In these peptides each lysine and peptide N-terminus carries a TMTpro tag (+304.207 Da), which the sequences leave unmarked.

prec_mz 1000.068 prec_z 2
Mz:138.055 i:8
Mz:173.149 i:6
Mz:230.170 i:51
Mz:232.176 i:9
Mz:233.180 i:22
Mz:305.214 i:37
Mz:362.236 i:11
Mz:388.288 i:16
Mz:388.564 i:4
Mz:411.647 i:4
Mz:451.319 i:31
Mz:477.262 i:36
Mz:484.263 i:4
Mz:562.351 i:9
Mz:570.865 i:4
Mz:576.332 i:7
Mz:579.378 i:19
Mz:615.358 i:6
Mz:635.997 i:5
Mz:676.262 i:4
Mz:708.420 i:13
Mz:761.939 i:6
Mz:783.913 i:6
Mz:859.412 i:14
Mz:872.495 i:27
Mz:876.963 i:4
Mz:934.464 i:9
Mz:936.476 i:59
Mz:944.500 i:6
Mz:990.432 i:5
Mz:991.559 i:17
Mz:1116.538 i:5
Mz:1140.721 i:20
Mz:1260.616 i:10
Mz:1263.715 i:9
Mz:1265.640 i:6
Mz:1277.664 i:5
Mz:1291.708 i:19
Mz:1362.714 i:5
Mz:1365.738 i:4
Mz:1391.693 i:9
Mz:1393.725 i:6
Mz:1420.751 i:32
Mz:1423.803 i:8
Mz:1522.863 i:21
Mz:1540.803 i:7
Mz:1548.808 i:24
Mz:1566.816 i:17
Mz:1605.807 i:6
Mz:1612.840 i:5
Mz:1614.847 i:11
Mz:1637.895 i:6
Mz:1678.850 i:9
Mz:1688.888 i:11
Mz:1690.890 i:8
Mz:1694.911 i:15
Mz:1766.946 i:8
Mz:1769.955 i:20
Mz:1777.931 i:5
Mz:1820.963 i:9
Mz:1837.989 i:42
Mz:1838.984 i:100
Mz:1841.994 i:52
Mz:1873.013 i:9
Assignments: 451.319 is y1, 579.378 is y2, 708.420 is y3, 1140.721 is y4, 1423.803 is y7, 1522.863 is y8, 761.939 is y8^2, 1637.895 is y9, 362.236 is b1, 477.262 is b2, 576.332 is b3, 859.412 is b6, 1291.708 is b7, 1420.751 is b8, 1548.808 is b9, 562.351 is y2-17, 1263.715 is a7, 991.559 is prec-17^2, 305.214 is whole tag
Match: GDVN(-nh3)GEKEQK
Chance of being right: 70%
Neutral mass: 1998.121 Da

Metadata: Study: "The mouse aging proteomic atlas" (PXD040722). Taxonomy: Mus musculus. Conditions of this sample: strain: C57BL/6J; genotype: wild type; mixed in run: ages 6, 15, 24 and 30 months. Proteins were proteolysed with trypsin. The spectra were recorded on Orbitrap Fusion Lumos.